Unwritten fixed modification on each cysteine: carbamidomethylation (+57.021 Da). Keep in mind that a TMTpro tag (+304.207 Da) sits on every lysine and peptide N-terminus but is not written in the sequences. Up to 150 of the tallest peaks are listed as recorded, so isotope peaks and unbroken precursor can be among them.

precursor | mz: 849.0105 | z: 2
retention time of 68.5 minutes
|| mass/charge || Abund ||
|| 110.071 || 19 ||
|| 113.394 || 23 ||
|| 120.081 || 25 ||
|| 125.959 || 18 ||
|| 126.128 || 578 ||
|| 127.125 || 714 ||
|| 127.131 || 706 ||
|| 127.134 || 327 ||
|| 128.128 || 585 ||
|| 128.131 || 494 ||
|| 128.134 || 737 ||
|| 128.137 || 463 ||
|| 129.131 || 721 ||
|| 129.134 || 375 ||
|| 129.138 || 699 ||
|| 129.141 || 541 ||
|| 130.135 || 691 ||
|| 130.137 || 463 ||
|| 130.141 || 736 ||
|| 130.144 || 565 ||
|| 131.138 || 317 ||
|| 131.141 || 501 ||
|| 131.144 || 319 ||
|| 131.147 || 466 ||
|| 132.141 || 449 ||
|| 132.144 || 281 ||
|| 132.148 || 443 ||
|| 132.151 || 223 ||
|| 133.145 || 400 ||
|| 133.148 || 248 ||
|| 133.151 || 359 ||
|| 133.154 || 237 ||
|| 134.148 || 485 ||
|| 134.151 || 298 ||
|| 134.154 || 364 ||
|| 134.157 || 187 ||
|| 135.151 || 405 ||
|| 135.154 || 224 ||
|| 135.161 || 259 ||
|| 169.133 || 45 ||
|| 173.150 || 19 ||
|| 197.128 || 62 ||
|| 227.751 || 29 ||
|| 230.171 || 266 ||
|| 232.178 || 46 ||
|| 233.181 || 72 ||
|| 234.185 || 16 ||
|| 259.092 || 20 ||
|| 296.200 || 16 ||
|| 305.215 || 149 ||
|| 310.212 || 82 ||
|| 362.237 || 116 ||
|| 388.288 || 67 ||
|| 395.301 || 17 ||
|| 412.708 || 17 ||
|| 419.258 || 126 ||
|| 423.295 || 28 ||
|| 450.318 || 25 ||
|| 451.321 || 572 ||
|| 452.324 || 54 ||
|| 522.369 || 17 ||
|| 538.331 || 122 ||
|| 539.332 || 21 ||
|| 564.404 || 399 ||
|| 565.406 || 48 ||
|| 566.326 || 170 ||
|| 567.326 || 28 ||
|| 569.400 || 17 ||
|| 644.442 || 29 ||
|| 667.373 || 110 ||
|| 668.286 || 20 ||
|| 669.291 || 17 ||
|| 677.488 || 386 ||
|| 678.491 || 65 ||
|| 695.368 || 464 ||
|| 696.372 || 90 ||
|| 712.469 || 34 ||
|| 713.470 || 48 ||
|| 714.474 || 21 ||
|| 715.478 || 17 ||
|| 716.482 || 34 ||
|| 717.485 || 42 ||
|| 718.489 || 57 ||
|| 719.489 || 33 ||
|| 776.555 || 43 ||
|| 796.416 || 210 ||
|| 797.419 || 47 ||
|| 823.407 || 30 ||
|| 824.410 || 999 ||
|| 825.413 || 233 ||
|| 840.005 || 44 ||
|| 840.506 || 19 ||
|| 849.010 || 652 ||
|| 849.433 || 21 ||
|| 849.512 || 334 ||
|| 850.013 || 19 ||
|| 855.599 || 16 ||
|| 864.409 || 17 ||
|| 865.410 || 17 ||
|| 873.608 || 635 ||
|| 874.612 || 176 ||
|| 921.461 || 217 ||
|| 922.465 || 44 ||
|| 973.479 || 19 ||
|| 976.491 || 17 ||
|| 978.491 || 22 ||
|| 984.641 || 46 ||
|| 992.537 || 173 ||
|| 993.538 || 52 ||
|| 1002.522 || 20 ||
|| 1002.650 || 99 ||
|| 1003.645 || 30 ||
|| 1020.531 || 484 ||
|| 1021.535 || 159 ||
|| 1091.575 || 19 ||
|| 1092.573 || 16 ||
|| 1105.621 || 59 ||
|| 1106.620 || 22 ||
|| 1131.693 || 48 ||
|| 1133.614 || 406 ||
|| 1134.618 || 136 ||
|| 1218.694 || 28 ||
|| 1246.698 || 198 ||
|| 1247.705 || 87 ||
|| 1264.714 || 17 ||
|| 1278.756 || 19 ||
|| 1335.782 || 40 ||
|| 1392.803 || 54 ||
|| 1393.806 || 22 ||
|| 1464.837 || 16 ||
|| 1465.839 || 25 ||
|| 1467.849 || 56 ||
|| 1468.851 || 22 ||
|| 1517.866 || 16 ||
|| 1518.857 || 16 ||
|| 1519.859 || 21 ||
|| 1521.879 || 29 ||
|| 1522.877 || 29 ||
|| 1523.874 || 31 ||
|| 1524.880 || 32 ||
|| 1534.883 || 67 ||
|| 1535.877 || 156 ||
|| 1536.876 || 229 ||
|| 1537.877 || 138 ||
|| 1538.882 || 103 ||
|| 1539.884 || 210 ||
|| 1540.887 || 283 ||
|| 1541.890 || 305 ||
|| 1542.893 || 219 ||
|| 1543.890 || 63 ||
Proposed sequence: GGFEEPVLLK - 0.99
Modifications: only the fixed ones
Molecular formula: C67[13C]14H131N13[15N]4O21
Calculated mass: 1696.0057 Da
Share of listed intensity explained: 88%
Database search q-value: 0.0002
Protein: Deoxynucleoside triphosphate triphosphohydrolase SAMHD1 (SAMHD1, Q9Y3Z3)
Protein positions: 57-66
Protein's organism: Homo sapiens
Neutral mass: 1696.006 Da
Order not fixed by the main ion series: none
Assignments:
| m/z | ion |
|---|---|
| 824.41 | b5 |
| 128.13 | reporter |
| 130.14 | reporter |
| 129.13 | reporter |
| 127.13 | reporter |
| 127.13 | reporter |
| 129.14 | reporter |
| 130.14 | reporter |
| 849.01 | p^2 |
| 873.61 | y5 |
| 128.13 | reporter |
| 126.13 | reporter |
| 451.32 | y1 |
| 130.14 | reporter |
| 129.14 | reporter |
| 131.14 | reporter |
| 128.13 | reporter |
| 134.15 | reporter |
| 1020.53 | b7 |
| 131.15 | reporter |
| 695.37 | b4 |
| 130.14 | reporter |
| 128.14 | reporter |
| 132.14 | reporter |
| 132.15 | reporter |
| 1133.61 | b8 |
| 135.15 | reporter |
| 133.15 | reporter |
| 564.40 | y2 |
| 677.49 | y3 |
| 129.13 | reporter |
| 134.15 | reporter |
| 133.15 | reporter |
| 849.51 | p^2 iso1 |
| 127.13 | reporter |
| 131.14 | reporter |
| 131.14 | reporter |
| 134.15 | reporter |
| 132.14 | reporter |
| 135.16 | reporter |
| 133.15 | reporter |
| 133.15 | reporter |
| 825.41 | b5 iso1 |
| 135.15 | reporter |
| 132.15 | reporter |
| 921.46 | b6 |
| 796.42 | a5 |
| 1246.70 | b9 |
| 134.16 | reporter |
| 874.61 | y5 iso1 |
| 992.54 | a7 |
| 566.33 | b3 |
| 1021.54 | b7 iso1 |
| 305.22 | cleaved tag |
| 1134.62 | b8 iso1 |
| 419.26 | b2 |
| 538.33 | a3 |
| 362.24 | b1 |
| 667.37 | a4 |
| 1002.65 | y6 |
| 696.37 | b4 iso1 |
| 1247.71 | b9 iso1 |
| 310.21 | internal PVL |
| 678.49 | y3 iso1 |
| 197.13 | internal PV |
| 1105.62 | a8 |
| 452.32 | y1 iso1 |
| 993.54 | a7 iso1 |
| 565.41 | y2 iso1 |
| 1131.69 | y7 |
| 797.42 | a5 iso1 |
| 984.64 | y6-H2O |
| 169.13 | internal PV-CO |
| 922.47 | b6 iso1 |
| 840.01 | p-H2O^2 |
| 776.56 | y4 |
| 1335.78 | y9 |
| 1003.65 | y6 iso1 |
| 423.30 | internal PVLL |
| 567.33 | b3 iso1 |
| 120.08 | imm F |
| 1106.62 | a8 iso1 |
| 539.33 | a3 iso1 |
| 259.09 | internal EE |
| 1002.52 | b7-H2O |
| 840.51 | p-H2O^2 iso1 |
| 1278.76 | y8 |
| 850.01 | p^2 iso2 |

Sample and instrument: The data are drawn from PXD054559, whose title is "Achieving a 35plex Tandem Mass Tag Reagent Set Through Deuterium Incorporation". Material from Homo sapiens was analysed. The protease used was trypsin. These are HCD spectra.